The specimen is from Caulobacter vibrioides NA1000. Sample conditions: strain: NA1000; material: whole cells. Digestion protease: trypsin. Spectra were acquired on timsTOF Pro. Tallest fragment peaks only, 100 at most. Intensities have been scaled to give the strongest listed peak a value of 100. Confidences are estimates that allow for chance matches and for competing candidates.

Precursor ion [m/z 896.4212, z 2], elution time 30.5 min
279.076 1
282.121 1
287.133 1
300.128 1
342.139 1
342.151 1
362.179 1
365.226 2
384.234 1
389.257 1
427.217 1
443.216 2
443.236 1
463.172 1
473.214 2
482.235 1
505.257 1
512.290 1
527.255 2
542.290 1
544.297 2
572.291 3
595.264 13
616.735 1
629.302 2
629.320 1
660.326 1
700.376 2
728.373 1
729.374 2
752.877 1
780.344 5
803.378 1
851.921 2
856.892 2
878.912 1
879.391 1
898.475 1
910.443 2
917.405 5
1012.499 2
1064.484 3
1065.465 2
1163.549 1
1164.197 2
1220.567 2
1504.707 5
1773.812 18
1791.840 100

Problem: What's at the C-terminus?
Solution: Residue: arginine (R).

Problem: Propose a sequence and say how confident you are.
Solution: WTGQVGVFHGQPC[Carbamidomethyl]YR
Certainty: almost certain

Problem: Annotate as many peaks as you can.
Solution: precursor 1791.840, y4 595.264, y13 1504.707, y6 780.344, y7 917.405, y8 1064.484, b5 572.291, b6 629.302, b9 1012.499, y10 1220.567, b4 473.214, a7 700.376, y11^2 660.326, b7 728.373, y14^2 803.378, y9 1163.549, internal-TGQ 287.133